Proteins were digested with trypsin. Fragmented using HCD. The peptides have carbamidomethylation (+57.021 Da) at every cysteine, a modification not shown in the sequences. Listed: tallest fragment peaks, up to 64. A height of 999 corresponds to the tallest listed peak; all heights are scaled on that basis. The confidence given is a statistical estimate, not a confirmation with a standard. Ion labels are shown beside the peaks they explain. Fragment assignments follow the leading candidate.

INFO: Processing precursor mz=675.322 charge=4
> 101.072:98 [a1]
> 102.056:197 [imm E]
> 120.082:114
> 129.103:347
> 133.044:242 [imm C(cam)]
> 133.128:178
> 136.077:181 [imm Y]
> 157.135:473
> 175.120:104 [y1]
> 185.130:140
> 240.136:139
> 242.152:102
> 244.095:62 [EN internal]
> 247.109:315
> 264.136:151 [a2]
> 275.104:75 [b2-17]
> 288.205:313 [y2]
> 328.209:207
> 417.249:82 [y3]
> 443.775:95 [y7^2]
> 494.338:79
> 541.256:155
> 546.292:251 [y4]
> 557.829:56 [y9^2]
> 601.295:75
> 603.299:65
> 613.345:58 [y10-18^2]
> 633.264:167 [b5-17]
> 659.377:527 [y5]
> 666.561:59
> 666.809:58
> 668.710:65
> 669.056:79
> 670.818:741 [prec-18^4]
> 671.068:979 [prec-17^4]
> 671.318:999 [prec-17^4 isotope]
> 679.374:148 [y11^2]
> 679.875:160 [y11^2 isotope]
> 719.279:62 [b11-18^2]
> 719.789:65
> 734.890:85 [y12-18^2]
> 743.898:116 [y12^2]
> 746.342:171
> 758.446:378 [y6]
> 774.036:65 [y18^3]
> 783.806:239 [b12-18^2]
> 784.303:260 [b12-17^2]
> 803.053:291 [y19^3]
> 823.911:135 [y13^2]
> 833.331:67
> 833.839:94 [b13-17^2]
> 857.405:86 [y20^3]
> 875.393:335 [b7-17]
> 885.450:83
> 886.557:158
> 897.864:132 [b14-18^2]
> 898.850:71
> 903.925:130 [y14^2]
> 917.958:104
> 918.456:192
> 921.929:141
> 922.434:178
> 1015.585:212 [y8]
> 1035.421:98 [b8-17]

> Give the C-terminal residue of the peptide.
Residue: arginine (R).

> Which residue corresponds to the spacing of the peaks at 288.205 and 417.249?
Gap 129.044: glutamate (E), residue mass 129.043.

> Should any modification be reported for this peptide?
No, there is none to report.

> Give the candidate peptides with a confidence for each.
QYSDRLECCENEVEKVIEEIR
Est. probability: 0.99